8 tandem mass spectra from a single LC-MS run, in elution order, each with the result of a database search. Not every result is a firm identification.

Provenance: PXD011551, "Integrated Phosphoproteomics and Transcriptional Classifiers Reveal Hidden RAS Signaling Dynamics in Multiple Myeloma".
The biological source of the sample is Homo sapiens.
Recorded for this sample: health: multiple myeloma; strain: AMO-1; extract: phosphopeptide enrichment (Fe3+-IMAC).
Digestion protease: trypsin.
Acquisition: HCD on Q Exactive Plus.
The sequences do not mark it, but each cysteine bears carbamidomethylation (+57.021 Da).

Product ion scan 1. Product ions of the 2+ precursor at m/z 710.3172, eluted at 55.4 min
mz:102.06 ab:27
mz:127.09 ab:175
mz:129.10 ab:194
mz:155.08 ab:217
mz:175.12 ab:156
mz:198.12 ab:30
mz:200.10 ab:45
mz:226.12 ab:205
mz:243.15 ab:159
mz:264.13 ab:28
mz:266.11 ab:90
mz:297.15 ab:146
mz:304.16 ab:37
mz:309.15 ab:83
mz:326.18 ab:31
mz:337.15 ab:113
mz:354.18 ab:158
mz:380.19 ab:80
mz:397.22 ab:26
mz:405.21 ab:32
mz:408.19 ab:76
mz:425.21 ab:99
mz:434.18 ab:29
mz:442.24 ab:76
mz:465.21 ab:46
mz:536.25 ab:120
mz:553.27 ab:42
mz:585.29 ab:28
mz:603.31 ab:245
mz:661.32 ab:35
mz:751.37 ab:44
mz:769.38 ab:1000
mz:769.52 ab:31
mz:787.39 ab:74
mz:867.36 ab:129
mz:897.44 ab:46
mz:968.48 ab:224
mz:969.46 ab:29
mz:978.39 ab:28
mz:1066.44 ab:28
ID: GPAQAQPS[Phospho]PTTER
Estimated probability: 0.99
Chemical formula: C55H91N18O24P
Share of listed intensity explained: 78%
Peptide ends: one end was not made by the enzyme
Assignments:
m/z 175.12: y_1
m/z 304.16: y_2
m/z 405.21: y_3
m/z 603.31: y_5
m/z 867.36: y_7
m/z 434.18: y_7^2+
m/z 155.08: b_2
m/z 226.12: b_3
m/z 354.18: b_4
m/z 425.21: b_5
m/z 553.27: b_6
m/z 585.29: y_5-18
m/z 769.38: y_7-98
m/z 897.44: y_8-98
m/z 978.39: y_8-17
m/z 968.48: y_9-98
m/z 337.15: b_4-17
m/z 408.19: b_5-17
m/z 536.25: b_6-17
m/z 127.09: a_2
m/z 198.12: a_3
m/z 326.18: a_4
m/z 397.22: a_5
m/z 200.10: AQ internal
m/z 297.15: PAQ internal
m/z 102.06: imm. E

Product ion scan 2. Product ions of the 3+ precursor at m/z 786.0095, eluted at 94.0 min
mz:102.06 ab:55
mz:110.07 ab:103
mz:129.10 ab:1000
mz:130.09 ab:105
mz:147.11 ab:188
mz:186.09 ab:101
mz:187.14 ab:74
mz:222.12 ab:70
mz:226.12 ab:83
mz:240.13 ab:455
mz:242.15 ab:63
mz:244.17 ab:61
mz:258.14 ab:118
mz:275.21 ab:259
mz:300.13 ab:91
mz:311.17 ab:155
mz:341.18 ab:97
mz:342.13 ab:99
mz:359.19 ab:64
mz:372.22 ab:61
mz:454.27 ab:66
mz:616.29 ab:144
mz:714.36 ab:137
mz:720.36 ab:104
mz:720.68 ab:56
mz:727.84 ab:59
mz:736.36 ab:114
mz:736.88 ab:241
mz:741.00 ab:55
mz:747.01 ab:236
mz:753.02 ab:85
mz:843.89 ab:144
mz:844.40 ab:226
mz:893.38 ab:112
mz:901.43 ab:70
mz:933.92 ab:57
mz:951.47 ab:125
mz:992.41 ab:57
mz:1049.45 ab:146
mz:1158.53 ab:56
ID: ANNIHSS[Phospho]PSFTHLDKSS[Phospho]PQK with an M+1 precursor
Estimated probability: 0.15
Not ruled out: ANNIHS[Phospho]SPSFTHLDKSS[Phospho]PQK with an M+1 precursor (0.10); ANNIHSS[Phospho]PSFTHLDKS[Phospho]SPQK with an M+1 precursor (0.05)
Same sequence; the site is what is uncertain.
Assignments, assuming the first:
m/z 147.11: y_1
m/z 372.22: y_3
m/z 727.84: y_12^2+
m/z 186.09: b_2
m/z 300.13: b_3
m/z 992.41: b_17^2+
m/z 129.10: y_1-18
m/z 130.09: y_1-17
m/z 258.14: y_2-17
m/z 753.02: prec-98^3+
m/z 110.07: imm. H

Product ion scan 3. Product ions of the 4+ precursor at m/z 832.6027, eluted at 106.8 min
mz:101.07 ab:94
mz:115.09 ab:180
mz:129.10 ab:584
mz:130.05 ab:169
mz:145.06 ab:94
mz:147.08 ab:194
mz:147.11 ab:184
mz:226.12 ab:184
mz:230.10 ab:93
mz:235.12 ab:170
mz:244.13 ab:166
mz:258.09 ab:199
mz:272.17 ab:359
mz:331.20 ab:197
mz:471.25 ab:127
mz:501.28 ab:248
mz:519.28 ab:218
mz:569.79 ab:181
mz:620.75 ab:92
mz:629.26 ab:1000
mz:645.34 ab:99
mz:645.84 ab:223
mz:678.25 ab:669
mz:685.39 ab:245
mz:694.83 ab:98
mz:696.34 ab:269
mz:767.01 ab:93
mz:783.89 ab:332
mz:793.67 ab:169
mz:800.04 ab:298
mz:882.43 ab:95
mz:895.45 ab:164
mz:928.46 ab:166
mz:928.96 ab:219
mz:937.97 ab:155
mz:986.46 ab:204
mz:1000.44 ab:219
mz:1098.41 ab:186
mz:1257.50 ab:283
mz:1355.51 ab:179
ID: KDPAFGGKHEAPSS[Phospho]PISGQPCGDDQNAS[Phospho]PSK with an M+1 precursor
Estimated probability: 0.70
Not ruled out: KDPAFGGKHEAPS[Phospho]SPISGQPCGDDQNAS[Phospho]PSK with an M+1 precursor (0.10)
Same sequence; the site is what is uncertain.
Assignments, assuming the first:
m/z 147.11: y_1
m/z 331.20: y_3
m/z 1098.41: y_10
m/z 1355.51: y_12
m/z 678.25: y_12^2+
m/z 244.13: b_2
m/z 569.79: b_11^2+
m/z 986.46: b_19^2+
m/z 129.10: y_1-18
m/z 471.25: y_5-98
m/z 1000.44: y_10-98
m/z 1257.50: y_12-98
m/z 629.26: y_12-98^2+
m/z 226.12: b_2-18
m/z 696.34: b_14-98^2+
m/z 145.06: SG internal
m/z 230.10: PC-28 internal
m/z 258.09: PC internal
m/z 101.07: imm. Q

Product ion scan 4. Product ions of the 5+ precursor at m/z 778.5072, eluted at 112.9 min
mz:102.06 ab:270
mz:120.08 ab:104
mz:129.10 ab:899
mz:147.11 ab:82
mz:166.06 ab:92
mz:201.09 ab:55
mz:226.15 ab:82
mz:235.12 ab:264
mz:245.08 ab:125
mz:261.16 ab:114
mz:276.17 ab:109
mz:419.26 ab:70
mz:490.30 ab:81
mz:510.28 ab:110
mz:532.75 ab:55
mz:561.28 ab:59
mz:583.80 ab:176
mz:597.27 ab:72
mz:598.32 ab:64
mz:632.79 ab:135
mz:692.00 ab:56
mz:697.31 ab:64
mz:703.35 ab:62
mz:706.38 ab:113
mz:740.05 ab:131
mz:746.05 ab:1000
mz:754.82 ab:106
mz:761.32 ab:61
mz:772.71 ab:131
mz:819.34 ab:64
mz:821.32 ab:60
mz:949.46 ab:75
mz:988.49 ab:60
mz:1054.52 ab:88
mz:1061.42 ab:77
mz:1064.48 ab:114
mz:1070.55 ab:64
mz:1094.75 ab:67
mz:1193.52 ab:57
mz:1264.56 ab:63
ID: FKPHPSN[Deamidated]M[Oxidation]MS[Phospho]KLSS[Phospho]EDEEEDEAEDDQSEASGKK
Estimated probability: 0.20
Not ruled out: FKPHPS[Phospho]NM[Oxidation]MSKLS[Phospho]SEDEEEDEAEDDQSEASGKK with an M+1 precursor (0.10); FKPHPS[Phospho]NM[Oxidation]MSKLSS[Phospho]EDEEEDEAEDDQSEASGKK with an M+1 precursor (0.10); FKPHPSNM[Oxidation]MS[Phospho]KLS[Phospho]SEDEEEDEAEDDQSEASGKK with an M+1 precursor (0.10)
Assignments, assuming the first:
m/z 147.11: y_1
m/z 419.26: y_4
m/z 490.30: y_5
m/z 706.38: y_7
m/z 949.46: y_9
m/z 1064.48: y_10
m/z 532.75: y_10^2+
m/z 1193.52: y_11
m/z 597.27: y_11^2+
m/z 1264.56: y_12
m/z 632.79: y_12^2+
m/z 697.31: y_13^2+
m/z 754.82: y_14^2+
m/z 819.34: y_15^2+
m/z 276.17: b_2
m/z 510.28: b_4
m/z 129.10: y_1-18
m/z 1061.42: y_19-18^2+
m/z 102.06: imm. E
m/z 120.08: imm. F

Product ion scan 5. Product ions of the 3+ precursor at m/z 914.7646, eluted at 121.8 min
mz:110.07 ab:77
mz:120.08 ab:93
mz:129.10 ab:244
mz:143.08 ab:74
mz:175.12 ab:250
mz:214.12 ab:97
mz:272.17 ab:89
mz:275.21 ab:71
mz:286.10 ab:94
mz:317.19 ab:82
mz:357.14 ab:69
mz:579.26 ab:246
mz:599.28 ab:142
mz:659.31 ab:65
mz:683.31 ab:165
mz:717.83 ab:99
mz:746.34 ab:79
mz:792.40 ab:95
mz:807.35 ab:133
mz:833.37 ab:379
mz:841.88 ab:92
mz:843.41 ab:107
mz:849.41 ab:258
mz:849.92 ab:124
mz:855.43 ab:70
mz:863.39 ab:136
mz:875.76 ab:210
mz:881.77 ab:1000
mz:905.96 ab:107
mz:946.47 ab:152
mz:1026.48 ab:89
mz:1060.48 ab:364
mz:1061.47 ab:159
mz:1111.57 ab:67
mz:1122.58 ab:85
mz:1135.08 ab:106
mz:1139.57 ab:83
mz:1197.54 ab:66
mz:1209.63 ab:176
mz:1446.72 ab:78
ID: DSTAPQRVPVASPS[Phospho]AHNISSSGGAPDR with an M+1 precursor
Estimated probability: 0.80
Not ruled out: DSTAPQRVPVAS[Phospho]PSAHNISSSGGAPDR with an M+1 precursor (0.10)
Same sequence; the site is what is uncertain.
Assignments, assuming the first:
m/z 175.12: y_1
m/z 659.31: y_7
m/z 746.34: y_8
m/z 833.37: y_9
m/z 946.47: y_10
m/z 1197.54: y_12
m/z 599.28: y_12^2+
m/z 855.43: b_8
m/z 1122.58: b_11
m/z 1209.63: b_12
m/z 717.83: y_15-98^2+
m/z 1135.08: y_23-98^2+
m/z 286.10: b_3-18
m/z 357.14: b_4-18
m/z 1446.72: b_15-98
m/z 792.40: b_16-98^2+
m/z 849.41: b_17-98^2+
m/z 905.96: b_18-98^2+
m/z 881.77: prec-98^3+
m/z 110.07: imm. H

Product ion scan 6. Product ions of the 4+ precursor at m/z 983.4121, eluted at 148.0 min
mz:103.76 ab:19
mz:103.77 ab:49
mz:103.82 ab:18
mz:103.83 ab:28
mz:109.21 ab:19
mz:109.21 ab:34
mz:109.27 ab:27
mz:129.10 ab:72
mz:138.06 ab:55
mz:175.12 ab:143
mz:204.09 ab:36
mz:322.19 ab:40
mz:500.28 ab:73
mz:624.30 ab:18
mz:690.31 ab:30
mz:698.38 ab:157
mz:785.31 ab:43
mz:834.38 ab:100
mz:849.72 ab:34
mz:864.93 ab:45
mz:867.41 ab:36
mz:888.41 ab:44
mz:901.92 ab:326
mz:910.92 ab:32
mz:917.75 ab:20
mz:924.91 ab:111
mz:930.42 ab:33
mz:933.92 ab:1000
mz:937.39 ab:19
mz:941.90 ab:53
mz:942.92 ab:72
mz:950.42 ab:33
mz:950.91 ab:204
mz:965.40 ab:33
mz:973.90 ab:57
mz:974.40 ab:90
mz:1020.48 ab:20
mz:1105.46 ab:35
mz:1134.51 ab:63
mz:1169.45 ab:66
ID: KTS[Phospho]IKS[Phospho]HMS[Phospho]GS[Phospho]PGPGGSNTAPSTPVIGGSDKPGMEEK
Estimated probability: 0.15
Not ruled out: KT[Phospho]S[Phospho]IKSHMS[Phospho]GS[Phospho]PGPGGSNTAPSTPVIGGSDKPGMEEK (0.10); KT[Phospho]S[Phospho]IKS[Phospho]HMSGS[Phospho]PGPGGSNTAPSTPVIGGSDKPGMEEK (0.10); KT[Phospho]SIKS[Phospho]HMS[Phospho]GS[Phospho]PGPGGSNTAPSTPVIGGSDKPGMEEK (0.05)
Same sequence; the site is what is uncertain.
Assignments, assuming the first:
m/z 690.31: y_6
m/z 1020.48: y_9
m/z 1134.51: y_11
m/z 624.30: y_12^2+
m/z 864.93: y_17^2+
m/z 129.10: y_1-18

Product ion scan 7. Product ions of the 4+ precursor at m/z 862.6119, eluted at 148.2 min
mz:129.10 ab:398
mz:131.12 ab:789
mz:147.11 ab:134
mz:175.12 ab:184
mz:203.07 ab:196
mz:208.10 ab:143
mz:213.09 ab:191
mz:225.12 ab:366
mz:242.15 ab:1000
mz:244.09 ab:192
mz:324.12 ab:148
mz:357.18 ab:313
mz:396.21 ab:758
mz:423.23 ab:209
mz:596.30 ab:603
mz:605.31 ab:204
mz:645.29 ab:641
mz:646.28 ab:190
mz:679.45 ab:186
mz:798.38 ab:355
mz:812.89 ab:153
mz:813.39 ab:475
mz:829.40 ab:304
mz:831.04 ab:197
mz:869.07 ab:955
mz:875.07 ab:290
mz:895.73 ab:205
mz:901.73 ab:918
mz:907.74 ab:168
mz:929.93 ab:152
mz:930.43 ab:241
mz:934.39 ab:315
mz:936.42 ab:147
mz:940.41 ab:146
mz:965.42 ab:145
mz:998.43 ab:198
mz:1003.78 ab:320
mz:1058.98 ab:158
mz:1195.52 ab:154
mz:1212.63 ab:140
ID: LQDSSDPDTGSEEEGSSRLS[Phospho]PPHS[Phospho]PRDFTR with an M+1 precursor
Estimated probability: 0.50
Not ruled out: LQDSSDPDTGSEEEGS[Phospho]SRLSPPHS[Phospho]PRDFTR with an M+1 precursor (0.20); LQDSSDPDTGSEEEGSS[Phospho]RLSPPHS[Phospho]PRDFTR with an M+1 precursor (0.15)
Same sequence; the site is what is uncertain.
Assignments, assuming the first:
m/z 175.12: y_1
m/z 423.23: y_3
m/z 396.21: y_6^2+
m/z 645.29: y_10^2+
m/z 934.39: y_24^3+
m/z 242.15: b_2
m/z 357.18: b_3
m/z 940.41: y_7-18
m/z 596.30: y_10-98^2+
m/z 929.93: y_16-98^2+
m/z 1058.98: y_18-98^2+
m/z 1195.52: y_21-98^2+
m/z 225.12: b_2-17
m/z 930.43: y_16-98^2+ 13C

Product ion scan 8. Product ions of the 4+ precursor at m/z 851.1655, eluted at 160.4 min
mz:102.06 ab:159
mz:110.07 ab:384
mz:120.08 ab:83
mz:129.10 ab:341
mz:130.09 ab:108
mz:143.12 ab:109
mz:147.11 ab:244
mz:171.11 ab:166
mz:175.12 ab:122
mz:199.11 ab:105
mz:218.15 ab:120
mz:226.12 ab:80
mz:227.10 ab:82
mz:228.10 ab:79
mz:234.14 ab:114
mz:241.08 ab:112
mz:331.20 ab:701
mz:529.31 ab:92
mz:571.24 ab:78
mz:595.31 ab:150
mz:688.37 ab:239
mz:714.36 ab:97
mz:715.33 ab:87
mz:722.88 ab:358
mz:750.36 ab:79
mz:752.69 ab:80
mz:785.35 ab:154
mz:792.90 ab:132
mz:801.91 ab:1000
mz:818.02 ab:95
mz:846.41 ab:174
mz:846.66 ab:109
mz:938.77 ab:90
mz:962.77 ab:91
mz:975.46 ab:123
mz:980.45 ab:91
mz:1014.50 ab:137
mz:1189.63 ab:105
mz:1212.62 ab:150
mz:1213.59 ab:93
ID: GLLSNHTGSPRS[Phospho]PSTTYLHTPTPSEDAAIPSK with an M+2 precursor
Estimated probability: 0.35
Not ruled out: GLLSNHTGS[Phospho]PRSPSTTYLHTPTPSEDAAIPSK with an M+2 precursor (0.25); GLLS[Phospho]NHTGSPRSPSTTYLHTPTPSEDAAIPSK with an M+2 precursor (0.10)
Same sequence; the site is what is uncertain.
Assignments, assuming the first:
m/z 147.11: y_1
m/z 234.14: y_2
m/z 331.20: y_3
m/z 1014.50: y_10
m/z 1212.62: y_12
m/z 171.11: b_2
m/z 975.46: b_18^2+
m/z 938.77: b_26^3+
m/z 129.10: y_1-18
m/z 130.09: y_1-17
m/z 595.31: b_12-98^2+
m/z 143.12: a_2
m/z 846.41: prec-17^4+
m/z 571.24: PSEDAA internal
m/z 102.06: imm. E
m/z 110.07: imm. H
m/z 846.66: prec-17^4+ 13C